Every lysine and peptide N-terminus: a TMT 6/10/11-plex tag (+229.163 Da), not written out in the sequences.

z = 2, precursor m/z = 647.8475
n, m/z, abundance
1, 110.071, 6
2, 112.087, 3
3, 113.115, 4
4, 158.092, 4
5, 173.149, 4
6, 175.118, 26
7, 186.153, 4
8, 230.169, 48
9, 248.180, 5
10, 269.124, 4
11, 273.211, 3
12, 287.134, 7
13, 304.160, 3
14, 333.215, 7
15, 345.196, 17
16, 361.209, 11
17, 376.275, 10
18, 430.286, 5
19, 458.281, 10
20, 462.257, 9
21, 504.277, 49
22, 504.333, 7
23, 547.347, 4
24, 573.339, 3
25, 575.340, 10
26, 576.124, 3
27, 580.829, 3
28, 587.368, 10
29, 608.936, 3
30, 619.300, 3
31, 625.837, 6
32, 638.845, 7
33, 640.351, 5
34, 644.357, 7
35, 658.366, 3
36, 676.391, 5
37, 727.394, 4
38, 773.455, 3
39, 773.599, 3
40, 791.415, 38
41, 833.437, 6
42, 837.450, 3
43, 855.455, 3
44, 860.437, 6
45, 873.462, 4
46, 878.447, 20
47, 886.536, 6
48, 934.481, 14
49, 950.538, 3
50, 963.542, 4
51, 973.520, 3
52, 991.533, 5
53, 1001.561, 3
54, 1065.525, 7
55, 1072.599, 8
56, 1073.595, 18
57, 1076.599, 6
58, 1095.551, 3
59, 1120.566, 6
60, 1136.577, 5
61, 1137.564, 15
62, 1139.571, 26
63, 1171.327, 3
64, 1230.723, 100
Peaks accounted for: 175.118 y1 +R; 304.160 y2 +E; 504.277 y4 +SI; 619.300 y5 +D; 833.437 y7 +LT; 934.481 y8 +T; 361.209 b1 +M; 462.257 b2 +T; 575.340 b3 +L; 676.391 b4 +T; 791.415 b5 +D; 878.447 b6 +S; 991.533 b7 +I; 1120.566 b8 +E; 158.092 y1-NH3; 287.134 y2-NH3; 860.437 b6-H2O; 973.520 b7-H2O; 333.215 a1; 547.347 a3; 638.845 p-H2O(2+); 112.087 imm. R-NH3; 230.169 whole tag
Top hit: MTLTDSIER
Reliability: confident
Modified residues: only the fixed ones
Formula: C51[13C]4H96N13[15N]O19S
Calculated monoisotopic mass: 1293.6801 Da
Mass error: +0.2 ppm
Bonds covered: 8 of 8
Stretches of unproven order: none

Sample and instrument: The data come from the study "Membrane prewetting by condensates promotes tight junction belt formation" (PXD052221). The sample was obtained from Canis lupus familiaris. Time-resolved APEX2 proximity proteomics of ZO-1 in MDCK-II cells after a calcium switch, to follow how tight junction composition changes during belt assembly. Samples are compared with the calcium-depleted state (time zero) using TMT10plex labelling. Sample conditions: strain: MDCK-II. Peptides were generated by digestion with trypsin. The instrument in this experiment was Orbitrap Fusion Lumos.